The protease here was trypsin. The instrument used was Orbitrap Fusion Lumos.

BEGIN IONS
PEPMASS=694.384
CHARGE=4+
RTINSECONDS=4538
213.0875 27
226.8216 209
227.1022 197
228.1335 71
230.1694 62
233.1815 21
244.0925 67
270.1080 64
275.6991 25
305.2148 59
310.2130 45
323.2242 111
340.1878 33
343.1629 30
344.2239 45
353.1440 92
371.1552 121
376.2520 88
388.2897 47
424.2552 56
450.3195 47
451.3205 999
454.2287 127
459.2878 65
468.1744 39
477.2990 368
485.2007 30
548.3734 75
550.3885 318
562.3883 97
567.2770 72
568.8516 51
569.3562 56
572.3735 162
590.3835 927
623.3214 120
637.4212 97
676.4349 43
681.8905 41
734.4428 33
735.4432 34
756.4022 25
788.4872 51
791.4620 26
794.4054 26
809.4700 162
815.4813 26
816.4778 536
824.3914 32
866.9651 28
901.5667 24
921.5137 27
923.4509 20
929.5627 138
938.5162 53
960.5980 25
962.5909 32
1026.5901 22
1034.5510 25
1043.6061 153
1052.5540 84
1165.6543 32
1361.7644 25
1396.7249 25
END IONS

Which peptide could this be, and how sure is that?
[+304.2071]-ATIPEINPDGTPVLNEDGSVK[+304.2071], almost certain

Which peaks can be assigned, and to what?
y1 +K[+304.2071] at 451.3205, y2 +V at 550.3885, y2²⁺ at 275.6991, y3 +S at 637.4212, y5 +DG at 809.4700, y6 +E at 938.5162, y7 +N at 1052.5540, y10 +PVL at 1361.7644, b1 +[+304.2071]-A at 376.2520, b2 +T at 477.2990, b3 +I at 590.3835, b5 +PE at 816.4778, b6 +I at 929.5627, b7 +N at 1043.6061, y4-H2O at 676.4349, y5-H2O at 791.4620, y7-H2O at 1034.5510, b2-H2O at 459.2878, b3-H2O at 572.3735, b11-NH3 at 1396.7249, a3 at 562.3883, a5 at 788.4872, a6 at 901.5667, internal PD at 213.0875, internal PE at 227.1022, internal IN at 228.1335, internal NE at 244.0925, internal PDG at 270.1080, internal PVL at 310.2130, internal IPE at 340.1878, internal PDGT at 371.1552, internal PVLN at 424.2552, internal PEIN at 454.2287, internal PDGTPV at 567.2770, intact tag at 305.2148

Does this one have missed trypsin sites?
There are none.